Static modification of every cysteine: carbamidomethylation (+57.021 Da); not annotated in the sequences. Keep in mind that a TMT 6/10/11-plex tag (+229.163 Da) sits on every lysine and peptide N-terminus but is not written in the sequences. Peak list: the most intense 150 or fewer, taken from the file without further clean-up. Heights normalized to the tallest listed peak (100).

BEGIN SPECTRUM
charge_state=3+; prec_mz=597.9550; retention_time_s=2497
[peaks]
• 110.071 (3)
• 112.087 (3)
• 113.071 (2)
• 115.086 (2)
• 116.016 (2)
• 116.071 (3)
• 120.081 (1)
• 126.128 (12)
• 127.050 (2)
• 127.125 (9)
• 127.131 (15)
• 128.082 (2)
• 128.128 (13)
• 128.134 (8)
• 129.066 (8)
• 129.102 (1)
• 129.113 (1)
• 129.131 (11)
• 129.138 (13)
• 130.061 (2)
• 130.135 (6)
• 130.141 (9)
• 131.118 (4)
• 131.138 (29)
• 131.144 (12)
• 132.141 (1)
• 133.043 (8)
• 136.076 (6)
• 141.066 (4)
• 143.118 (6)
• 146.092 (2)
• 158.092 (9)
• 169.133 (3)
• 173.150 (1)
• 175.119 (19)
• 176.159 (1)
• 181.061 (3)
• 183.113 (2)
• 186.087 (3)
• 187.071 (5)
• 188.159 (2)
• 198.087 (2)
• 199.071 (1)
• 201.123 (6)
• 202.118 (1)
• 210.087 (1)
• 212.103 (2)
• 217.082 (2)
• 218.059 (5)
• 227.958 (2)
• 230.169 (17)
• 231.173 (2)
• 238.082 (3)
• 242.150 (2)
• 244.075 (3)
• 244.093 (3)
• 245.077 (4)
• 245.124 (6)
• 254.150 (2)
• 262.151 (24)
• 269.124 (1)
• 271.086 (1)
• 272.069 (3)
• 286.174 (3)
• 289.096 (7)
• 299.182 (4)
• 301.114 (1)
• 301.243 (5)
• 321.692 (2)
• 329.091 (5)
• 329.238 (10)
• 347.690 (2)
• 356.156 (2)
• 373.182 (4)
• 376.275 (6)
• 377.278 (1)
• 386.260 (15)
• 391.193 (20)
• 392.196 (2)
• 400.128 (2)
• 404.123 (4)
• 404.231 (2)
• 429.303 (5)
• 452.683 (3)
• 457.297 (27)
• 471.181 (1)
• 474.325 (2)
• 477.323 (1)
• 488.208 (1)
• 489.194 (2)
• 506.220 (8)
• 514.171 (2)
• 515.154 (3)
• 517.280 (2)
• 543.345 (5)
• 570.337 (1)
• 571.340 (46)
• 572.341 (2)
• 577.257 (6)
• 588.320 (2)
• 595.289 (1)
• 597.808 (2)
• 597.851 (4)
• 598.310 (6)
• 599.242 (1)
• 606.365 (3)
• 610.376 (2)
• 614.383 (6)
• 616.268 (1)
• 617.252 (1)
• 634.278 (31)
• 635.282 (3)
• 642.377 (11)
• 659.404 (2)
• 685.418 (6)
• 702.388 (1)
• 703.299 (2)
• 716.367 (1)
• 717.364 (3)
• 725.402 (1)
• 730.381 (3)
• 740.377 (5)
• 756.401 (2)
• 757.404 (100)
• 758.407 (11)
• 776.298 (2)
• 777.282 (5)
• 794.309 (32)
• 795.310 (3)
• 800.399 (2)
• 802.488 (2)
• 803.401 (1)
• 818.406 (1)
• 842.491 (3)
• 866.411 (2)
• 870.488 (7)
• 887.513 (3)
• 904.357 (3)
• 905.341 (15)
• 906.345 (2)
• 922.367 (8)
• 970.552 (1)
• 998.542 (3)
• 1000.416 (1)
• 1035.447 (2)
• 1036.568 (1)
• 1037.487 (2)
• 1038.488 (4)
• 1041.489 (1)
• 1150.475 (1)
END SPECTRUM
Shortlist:
#1 VGANADLQCGADESR (near certain, 99%)
Formula: C68[13C]4H119N22[15N]O28S; Mass error: +0.6 ppm; Matched intensity: 79%; Bonds covered: 14 of 14; Measured neutral mass: 1790.843 Da; Order not shown by the fragments: none
Explained peaks:
* 757.404 = b6
* 571.340 = b4
* 794.309 = y7
* 634.278 = y6
* 131.138 = reporter ion
* 457.297 = b3
* 262.151 = y2
* 391.193 = y3
* 175.119 = y1
* 230.169 = intact tag
* 127.131 = reporter ion
* 386.260 = b2
* 905.341 = y8-NH3
* 129.138 = reporter ion
* 128.128 = reporter ion
* 131.144 = reporter ion
* 126.128 = reporter ion
* 129.131 = reporter ion
* 642.377 = b5
* 758.407 = b6 M+1
* 329.238 = b1
* 130.141 = reporter ion
* 127.125 = reporter ion
* 158.092 = y1-NH3
* 128.134 = reporter ion
* 922.367 = y8
* 129.066 = int GA
* 133.043 = C(cam) immonium
* 506.220 = y4
* 870.488 = b7
* 289.096 = int QC
* 130.135 = reporter ion
* 577.257 = y5
* 245.124 = y2-NH3
* 614.383 = a5
* 777.282 = y7-NH3
* 218.059 = int CG
* 543.345 = a4
* 429.303 = a3
* 187.071 = int AD
* 740.377 = b6-NH3
* 301.243 = a1
* 404.123 = int CGAD
* 373.182 = y3-H2O
* 245.077 = int DE
* 795.310 = y7 M+1
* 635.282 = y6 M+1
* 244.093 = int GAD
* 904.357 = y8-H2O
* 998.542 = b8
* 112.087 = R-NH3 immonium
* 842.491 = a7
* 452.683 = y8-H2O²⁺
* 186.087 = int AN
* 1035.447 = y9
* 776.298 = y7-H2O
* 489.194 = y4-NH3
* 217.082 = int ES
* 572.341 = b4 M+1
* 242.150 = int LQ
* 231.173 = intact tag M+1
* 906.345 = y8-NH3 M+1
* 392.196 = y3 M+1
* 617.252 = y6-NH3
* 301.114 = int NAD
* 132.141 = reporter ion M+1
* 616.268 = y6-H2O
* 129.113 = R immonium
* 1150.475 = y10
* 488.208 = y4-H2O
* 199.071 = int ES-H2O
* 970.552 = a8

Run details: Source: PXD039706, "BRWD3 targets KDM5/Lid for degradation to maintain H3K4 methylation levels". The sample was taken from Drosophila melanogaster. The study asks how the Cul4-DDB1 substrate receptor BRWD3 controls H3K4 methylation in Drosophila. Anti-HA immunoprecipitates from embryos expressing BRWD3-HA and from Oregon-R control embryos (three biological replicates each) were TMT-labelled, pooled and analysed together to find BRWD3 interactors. Sample conditions: material: embryos; time: 18-24 h after egg laying; extract: anti-HA immunoprecipitation; mixed conditions: BRWD3-HA IP and Oregon-R control IP, 3 replicates each. Protease for the digest: trypsin. MS2 spectra: HCD, acquired on Orbitrap Fusion.